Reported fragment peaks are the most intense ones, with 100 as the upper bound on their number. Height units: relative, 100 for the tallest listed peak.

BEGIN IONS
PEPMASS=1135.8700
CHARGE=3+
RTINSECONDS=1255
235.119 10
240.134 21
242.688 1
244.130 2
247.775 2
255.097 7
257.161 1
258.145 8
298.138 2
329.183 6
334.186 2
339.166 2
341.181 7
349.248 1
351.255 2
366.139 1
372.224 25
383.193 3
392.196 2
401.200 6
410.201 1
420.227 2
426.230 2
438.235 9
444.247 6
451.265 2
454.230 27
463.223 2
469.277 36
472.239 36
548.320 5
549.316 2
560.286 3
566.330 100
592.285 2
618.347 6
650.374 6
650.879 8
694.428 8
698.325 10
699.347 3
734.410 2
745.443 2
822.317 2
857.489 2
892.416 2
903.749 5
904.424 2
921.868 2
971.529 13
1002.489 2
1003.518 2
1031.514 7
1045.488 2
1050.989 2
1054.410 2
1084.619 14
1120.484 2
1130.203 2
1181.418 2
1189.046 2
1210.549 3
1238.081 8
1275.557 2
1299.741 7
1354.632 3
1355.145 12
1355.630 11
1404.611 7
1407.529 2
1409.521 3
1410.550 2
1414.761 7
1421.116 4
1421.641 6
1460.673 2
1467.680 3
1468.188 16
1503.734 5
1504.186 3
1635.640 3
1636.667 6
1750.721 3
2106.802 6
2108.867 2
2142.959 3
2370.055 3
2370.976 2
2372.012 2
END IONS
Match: [+42.0106]-TEKAPEPHVEEDDDDELDSKLNYKPPPQK, probability 99%
Theoretical neutral mass: 3404.5896 Da | Explained intensity: 64% | Bond coverage: 14 of 28 | From protein: Rho GDP-dissociation inhibitor 2 (ARHGDIB, P52566) | Position in protein: 2-30
Explained peaks: 235.119 internal PH | 255.097 b2-H2O | 257.161 y2-H2O | 258.145 y2-NH3 | 298.138 internal APE | 329.183 internal EKA | 334.186 internal PHV | 372.224 y3 | 383.193 b3-H2O | 401.200 b3 | 420.227 internal PPPQ | 444.247 a4 | 451.265 y4-H2O | 454.230 b4-H2O | 469.277 y4 | 472.239 b4 | 560.286 internal PEPHV | 566.330 y5 | 650.374 y11²⁺ | 650.879 y11²⁺ iso1 | 694.428 y6 | 698.325 b6 | 857.489 y7 | 971.529 y8 | 1003.518 a9 | 1031.514 b9 | 1084.619 y9 | 1130.203 precursor-NH3³⁺ | 1299.741 y11 | 1354.632 y23²⁺ | 1404.611 b12 | 1414.761 y12 | 1460.673 b25-NH3²⁺ | 1467.680 y25²⁺

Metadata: Origin (species): Homo sapiens. Sample details: material: lung tissue; clinical group: lung squamous cell carcinoma tumor; method: label-free LC-MS/MS, Q Exactive, basic reversed-phase fractionation; fraction: bRPLC fraction 01. Cleaved with trypsin. Dissociation method: HCD.